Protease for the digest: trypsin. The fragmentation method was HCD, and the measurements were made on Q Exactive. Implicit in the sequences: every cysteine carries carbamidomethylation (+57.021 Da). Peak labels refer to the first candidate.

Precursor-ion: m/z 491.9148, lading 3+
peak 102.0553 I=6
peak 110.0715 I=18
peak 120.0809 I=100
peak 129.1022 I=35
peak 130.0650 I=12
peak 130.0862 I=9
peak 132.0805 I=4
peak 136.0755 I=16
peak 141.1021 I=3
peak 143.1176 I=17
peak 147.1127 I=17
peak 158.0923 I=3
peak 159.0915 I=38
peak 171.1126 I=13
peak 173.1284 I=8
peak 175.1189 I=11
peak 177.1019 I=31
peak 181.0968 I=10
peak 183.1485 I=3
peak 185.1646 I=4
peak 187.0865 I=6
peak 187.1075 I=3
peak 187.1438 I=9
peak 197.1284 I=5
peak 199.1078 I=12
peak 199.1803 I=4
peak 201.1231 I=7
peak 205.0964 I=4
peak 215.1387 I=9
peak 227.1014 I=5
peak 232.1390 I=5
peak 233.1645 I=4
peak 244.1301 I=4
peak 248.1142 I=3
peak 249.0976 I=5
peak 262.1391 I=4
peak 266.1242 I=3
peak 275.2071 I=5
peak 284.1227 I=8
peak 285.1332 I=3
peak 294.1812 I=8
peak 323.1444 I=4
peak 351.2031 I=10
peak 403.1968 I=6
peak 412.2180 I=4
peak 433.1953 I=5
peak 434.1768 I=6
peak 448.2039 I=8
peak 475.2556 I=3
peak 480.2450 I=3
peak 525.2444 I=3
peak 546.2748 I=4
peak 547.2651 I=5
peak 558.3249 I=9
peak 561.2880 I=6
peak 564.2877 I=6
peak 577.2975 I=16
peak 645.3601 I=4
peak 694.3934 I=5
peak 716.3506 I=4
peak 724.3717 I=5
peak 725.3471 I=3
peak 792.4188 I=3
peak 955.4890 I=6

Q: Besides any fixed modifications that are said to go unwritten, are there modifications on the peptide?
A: Negative.

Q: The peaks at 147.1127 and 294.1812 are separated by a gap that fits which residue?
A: The gap comes to 147.0685. The residue that fits is phenylalanine (F), residue mass 147.0684.

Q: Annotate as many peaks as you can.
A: 147.1127 (y1), 294.1812 (y2), 351.2031 (y3), 480.2450 (y4), 577.2975 (y5), 724.3717 (y6), 266.1242 (b2), 323.1444 (b3), 564.2877 (b5), 129.1022 (y1-18), 130.0862 (y1-17), 248.1142 (b2-18), 249.0976 (b2-17), 433.1953 (b4-18), 434.1768 (b4-17), 546.2748 (b5-18), 547.2651 (b5-17), 177.1019 (internal GF-28), 199.1078 (internal PE-28), 205.0964 (internal GF), 227.1014 (internal PE), 284.1227 (internal PEG), 102.0553 (E immonium), 110.0715 (H immonium), 120.0809 (F immonium), 159.0915 (W immonium)

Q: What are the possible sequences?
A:
1) QHGQLWFPEGFK (high)

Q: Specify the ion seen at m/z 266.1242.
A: For m/z 266.1242, the assignment is b2: the first 2 residues (QH), charge 1+.

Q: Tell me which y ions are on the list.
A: y1, y2, y3, y4, y5 and y6.